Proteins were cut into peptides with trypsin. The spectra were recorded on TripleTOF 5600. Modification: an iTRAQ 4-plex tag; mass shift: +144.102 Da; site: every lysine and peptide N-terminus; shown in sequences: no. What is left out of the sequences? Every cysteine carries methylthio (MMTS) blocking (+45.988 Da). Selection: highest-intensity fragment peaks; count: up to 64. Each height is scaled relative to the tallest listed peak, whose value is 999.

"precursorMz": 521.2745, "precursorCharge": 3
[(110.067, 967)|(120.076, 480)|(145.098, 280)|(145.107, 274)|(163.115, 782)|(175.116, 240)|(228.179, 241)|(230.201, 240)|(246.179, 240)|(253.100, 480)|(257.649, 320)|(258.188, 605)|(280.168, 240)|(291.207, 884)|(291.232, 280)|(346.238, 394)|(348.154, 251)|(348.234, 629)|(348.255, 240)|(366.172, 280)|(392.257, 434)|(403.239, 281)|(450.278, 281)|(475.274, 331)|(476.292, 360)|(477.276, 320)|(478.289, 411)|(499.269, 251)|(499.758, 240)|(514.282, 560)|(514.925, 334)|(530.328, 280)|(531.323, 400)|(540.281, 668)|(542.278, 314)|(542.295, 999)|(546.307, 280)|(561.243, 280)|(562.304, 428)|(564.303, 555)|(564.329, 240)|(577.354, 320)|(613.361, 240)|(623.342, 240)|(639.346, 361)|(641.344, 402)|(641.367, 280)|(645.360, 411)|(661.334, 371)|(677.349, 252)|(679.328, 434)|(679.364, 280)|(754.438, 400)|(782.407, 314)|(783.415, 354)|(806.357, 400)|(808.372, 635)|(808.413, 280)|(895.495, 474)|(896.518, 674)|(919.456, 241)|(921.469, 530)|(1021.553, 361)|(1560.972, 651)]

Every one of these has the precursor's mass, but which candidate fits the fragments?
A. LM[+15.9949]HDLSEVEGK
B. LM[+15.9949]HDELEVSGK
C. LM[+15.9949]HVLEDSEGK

C (LM[+15.9949]HVLEDSEGK). Looking at matched b and y ions, we get 3 for A, 2 for B and 10 for C.

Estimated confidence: 99%
Annotation:
ion	m/z
intact tag	145.107
a1	230.201
y2	348.234
y3	477.276
b3-CH4SO	478.289
b7++	499.758
b3	542.295
y4-H2O	546.307
y4	564.303
b4-CH4SO	577.354
a4	613.361
b4-H2O	623.342
b4	641.367
y5-H2O	661.334
y5	679.328
b5	754.438
y6	808.372
y7	921.469